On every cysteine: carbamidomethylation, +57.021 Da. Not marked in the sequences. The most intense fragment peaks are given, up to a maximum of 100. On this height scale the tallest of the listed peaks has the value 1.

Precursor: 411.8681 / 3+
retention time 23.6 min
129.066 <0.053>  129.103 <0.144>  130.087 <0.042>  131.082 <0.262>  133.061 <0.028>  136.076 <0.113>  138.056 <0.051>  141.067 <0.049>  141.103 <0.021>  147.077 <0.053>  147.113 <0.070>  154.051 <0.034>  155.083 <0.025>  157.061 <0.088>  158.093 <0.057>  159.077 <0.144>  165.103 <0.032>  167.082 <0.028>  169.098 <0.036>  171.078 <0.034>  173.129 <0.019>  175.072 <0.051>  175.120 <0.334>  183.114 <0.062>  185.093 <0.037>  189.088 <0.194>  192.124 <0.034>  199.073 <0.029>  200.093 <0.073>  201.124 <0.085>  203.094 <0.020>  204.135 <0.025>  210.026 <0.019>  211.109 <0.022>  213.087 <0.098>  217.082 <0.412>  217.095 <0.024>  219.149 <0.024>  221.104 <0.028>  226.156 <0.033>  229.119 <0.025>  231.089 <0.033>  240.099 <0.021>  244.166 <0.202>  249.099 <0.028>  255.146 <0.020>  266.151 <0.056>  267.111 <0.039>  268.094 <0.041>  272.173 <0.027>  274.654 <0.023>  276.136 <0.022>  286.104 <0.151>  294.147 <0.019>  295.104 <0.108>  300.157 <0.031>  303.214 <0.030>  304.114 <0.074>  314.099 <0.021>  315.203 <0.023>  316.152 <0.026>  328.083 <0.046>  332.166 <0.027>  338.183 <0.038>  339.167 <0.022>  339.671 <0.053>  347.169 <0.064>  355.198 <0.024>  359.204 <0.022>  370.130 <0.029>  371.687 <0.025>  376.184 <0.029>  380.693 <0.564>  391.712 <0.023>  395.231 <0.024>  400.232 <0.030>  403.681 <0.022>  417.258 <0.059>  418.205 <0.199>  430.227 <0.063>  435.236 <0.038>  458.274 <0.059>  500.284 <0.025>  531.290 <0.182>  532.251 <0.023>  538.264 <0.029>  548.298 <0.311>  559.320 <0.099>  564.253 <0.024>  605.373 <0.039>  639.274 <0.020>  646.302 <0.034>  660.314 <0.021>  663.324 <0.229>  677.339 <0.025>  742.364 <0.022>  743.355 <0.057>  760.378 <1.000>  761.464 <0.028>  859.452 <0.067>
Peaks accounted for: 131.082 -> a2 | 141.067 -> b2-H2O | 147.077 -> int SS-CO | 157.061 -> int SS-H2O | 158.093 -> y1-NH3 | 159.077 -> b2 | 175.072 -> int SS | 175.120 -> y1 | 185.093 -> int PD-CO | 189.088 -> int SE-CO | 199.073 -> int SE-H2O | 201.124 -> int EV-CO | 211.109 -> int EV-H2O | 213.087 -> int PD | 217.082 -> int SE | 229.119 -> int EV | 274.654 -> y4²⁺ | 286.104 -> int SSE-H2O | 303.214 -> y2 | 304.114 -> int SSE | 316.152 -> int SEV | 332.166 -> y5²⁺ | 371.687 -> y6-H2O²⁺ | 380.693 -> y6²⁺ | 400.232 -> y3-NH3 | 417.258 -> y3 | 430.227 -> y7²⁺ | 538.264 -> y9²⁺ | 548.298 -> y4 | 646.302 -> y5-NH3 | 663.324 -> y5 | 742.364 -> y6-H2O | 743.355 -> y6-NH3 | 760.378 -> y6 | 859.452 -> y7
Rank 1: ASSEVPDMNKR
Posterior probability: 0.99
Not ruled out: n/a
Modifications: none; Monoisotopic mass: 1232.5819 Da; Precursor error: +0.4 ppm; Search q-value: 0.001; Protein match: Cytochrome b6-f complex iron-sulfur subunit, chloroplastic (petC, P49728); Organism: Chlamydomonas reinhardtii; Precursor neutral mass: 1232.582 Da; Order taken from the database: A1-S2, S3-E4

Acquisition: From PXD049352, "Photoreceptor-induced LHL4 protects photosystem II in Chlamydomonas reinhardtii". Origin (species): Chlamydomonas reinhardtii. The study examines how the LHC-like protein LHL4, induced by UV-B and blue light photoreceptor signalling in Chlamydomonas reinhardtii, protects photosystem II under light stress. Crosslinking mass spectrometry was applied to LHL4-containing blue native gel bands from thylakoids to map its interaction with monomeric photosystem II core complexes. The digest was prepared with trypsin. MS/MS acquired on Orbitrap Exploris 480.